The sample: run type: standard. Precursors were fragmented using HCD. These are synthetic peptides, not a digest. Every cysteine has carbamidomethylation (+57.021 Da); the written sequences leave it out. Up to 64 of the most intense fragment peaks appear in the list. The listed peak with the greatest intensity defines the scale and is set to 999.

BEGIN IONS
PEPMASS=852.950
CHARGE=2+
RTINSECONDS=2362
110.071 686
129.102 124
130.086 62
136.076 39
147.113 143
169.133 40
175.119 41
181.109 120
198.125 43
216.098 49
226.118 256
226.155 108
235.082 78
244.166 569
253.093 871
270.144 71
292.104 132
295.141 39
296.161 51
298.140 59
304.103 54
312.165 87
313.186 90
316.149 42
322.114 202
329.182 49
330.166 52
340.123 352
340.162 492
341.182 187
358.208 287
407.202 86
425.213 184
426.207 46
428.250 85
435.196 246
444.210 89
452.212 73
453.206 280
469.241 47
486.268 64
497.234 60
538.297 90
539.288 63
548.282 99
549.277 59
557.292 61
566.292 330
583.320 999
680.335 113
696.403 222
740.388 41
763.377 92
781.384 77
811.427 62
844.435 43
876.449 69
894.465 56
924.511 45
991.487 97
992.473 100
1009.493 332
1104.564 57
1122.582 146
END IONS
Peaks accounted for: 147.113 y1+ +K, 244.166 y2+ +P, 358.208 y3+ +N, 486.268 y4+ +Q, 583.320 y5+ +P, 696.403 y6+ +I, 811.427 y7+ +D, 924.511 y8+ +I, 253.093 b2+ +HD, 340.123 b3+ +S, 453.206 b4+ +I, 566.292 b5+ +L, 680.335 b6+ +N, 781.384 b7+ +T, 894.465 b8+ +I, 1009.493 b9+ +D, 1122.582 b10+ +I, 129.102 y1-H2O+, 130.086 y1-NH3+, 226.155 y2-H2O+, 341.182 y3-NH3+, 469.241 y4-NH3+, 235.082 b2-H2O+, 322.114 b3-H2O+, 435.196 b4-H2O+, 548.282 b5-H2O+, 763.377 b7-H2O+, 876.449 b8-H2O+, 991.487 b9-H2O+, 992.473 b9-NH3+, 1104.564 b10-H2O+, 425.213 a4+, 538.297 a5+, 844.435 precursor-NH3++, 198.125 internal PQ-CO, 216.098 internal NT, 226.118 internal PQ, 298.140 internal DSI-H2O, 316.149 internal DSI, 329.182 internal LNT, 330.166 internal TID, 340.162 internal PQN, 428.250 internal SILN, 444.210 internal NTID, 110.071 immonium H
Proposed sequence: HDSILNTIDIPQNPK [very high]
Calculated mass: 1703.8842 Da; Bond coverage: 13 of 14; Stretches of unproven order: H1-D2